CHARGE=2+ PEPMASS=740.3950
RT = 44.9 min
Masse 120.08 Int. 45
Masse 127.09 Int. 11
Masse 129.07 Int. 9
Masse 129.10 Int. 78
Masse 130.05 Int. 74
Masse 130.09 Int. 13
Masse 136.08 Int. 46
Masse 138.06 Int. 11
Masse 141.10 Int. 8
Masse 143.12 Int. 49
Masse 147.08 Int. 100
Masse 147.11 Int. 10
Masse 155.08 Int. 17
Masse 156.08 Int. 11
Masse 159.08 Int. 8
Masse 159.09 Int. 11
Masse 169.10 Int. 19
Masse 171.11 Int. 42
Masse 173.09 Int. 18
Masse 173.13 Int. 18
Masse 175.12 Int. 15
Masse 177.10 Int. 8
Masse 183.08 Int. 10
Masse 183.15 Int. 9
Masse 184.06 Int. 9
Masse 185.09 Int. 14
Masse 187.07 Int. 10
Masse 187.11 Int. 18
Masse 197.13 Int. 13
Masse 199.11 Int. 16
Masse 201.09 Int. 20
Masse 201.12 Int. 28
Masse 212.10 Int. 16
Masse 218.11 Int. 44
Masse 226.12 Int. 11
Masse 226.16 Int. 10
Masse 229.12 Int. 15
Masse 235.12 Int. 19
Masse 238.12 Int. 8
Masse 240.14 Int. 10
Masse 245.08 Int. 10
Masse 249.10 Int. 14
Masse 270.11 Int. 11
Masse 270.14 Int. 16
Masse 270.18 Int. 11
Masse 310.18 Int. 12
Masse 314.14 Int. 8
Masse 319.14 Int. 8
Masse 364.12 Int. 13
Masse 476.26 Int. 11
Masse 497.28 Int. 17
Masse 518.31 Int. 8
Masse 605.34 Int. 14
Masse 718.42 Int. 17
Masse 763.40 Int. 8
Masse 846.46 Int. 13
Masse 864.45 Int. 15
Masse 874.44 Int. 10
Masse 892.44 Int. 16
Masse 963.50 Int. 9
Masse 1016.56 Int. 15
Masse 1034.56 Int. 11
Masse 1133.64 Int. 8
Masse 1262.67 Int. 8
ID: AVVTPHLGASTVEAQ
ID confidence: high, 99%
Not ruled out: none
PTMs: none | Formula: C64H106N18O22 | Calculated mass: 1478.7729 Da | Precursor mass error: +1.7 ppm | Bonds covered: 7 of 14 | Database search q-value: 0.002 | Peptide ends: one end was not made by the enzyme | Residues the ladder does not order: A1-V2, T4-H6, G8-T11, V12-E13
Ions assigned:
ion	m/z
y1-H2O	129.07
y1-NH3	130.05
a2	143.12
y1	147.08
b2	171.11
y2-NH3	201.09
y2	218.11
b3	270.18
internal-PHLGA	476.26
b6	605.34
b7	718.42
b11-H2O	1016.56
b11	1034.56
b13	1262.67

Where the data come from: Sample conditions: material: conidial surface peptides (trypsin shaving); medium: potato dextrose agar. Enzyme: trypsin. The instrument was Q Exactive HF.